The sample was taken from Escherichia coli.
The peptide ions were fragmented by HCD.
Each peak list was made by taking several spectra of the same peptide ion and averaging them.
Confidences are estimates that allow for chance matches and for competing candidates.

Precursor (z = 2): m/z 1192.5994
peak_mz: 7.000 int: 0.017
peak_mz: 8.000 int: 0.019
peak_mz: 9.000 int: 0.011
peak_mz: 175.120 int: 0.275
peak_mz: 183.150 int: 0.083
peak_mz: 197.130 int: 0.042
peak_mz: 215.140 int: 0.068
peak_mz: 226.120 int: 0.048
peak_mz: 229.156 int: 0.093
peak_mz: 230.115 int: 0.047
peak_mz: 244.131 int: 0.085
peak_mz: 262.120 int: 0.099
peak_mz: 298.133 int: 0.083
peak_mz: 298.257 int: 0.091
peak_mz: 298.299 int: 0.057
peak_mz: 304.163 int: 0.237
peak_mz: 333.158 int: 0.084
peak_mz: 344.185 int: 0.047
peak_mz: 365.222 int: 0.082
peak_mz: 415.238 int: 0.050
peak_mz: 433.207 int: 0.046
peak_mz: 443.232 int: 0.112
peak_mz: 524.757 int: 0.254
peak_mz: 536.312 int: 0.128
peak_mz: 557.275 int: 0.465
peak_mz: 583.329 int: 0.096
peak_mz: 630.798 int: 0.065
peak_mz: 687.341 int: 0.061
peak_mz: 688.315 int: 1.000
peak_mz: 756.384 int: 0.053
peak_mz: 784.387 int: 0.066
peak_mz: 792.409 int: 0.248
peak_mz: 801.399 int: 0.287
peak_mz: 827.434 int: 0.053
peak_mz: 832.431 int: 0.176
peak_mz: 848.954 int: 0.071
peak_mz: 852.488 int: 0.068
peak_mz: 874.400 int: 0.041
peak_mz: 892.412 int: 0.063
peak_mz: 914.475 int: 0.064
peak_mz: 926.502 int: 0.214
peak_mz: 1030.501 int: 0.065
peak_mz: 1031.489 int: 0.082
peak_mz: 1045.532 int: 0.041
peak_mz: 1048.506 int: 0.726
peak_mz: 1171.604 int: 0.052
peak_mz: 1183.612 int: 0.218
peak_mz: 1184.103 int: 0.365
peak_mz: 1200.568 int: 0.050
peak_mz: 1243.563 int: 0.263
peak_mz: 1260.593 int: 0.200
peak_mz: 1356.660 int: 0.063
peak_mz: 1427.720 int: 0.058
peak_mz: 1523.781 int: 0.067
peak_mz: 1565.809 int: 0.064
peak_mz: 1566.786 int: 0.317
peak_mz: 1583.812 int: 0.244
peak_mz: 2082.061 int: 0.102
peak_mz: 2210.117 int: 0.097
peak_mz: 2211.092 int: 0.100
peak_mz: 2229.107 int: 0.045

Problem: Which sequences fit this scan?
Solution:
* Q[Gln->pyro-Glu]LAFNMLPLLPDSEGSVREER | 99%

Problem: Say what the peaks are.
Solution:
175.120 → y1
197.130 → a2
226.120 → int GSV-H2O
244.131 → int GSV
262.120 → int FN
304.163 → y2
333.158 → int AFN
415.238 → a4
433.207 → y3
443.232 → b4
536.312 → int PLLPD
557.275 → b5
630.798 → y11 2+
687.341 → y12 2+
688.315 → b6
792.409 → y14 2+
801.399 → b7
832.431 → y7
848.954 → y15 2+
914.475 → y16 2+
1030.501 → y9-H2O
1031.489 → y9-NH3
1048.506 → y9
1183.612 → prec-H2O 2+
1184.103 → prec-NH3 2+
1243.563 → y11-NH3
1260.593 → y11
1565.809 → y14-H2O
1566.786 → y14-NH3
1583.812 → y14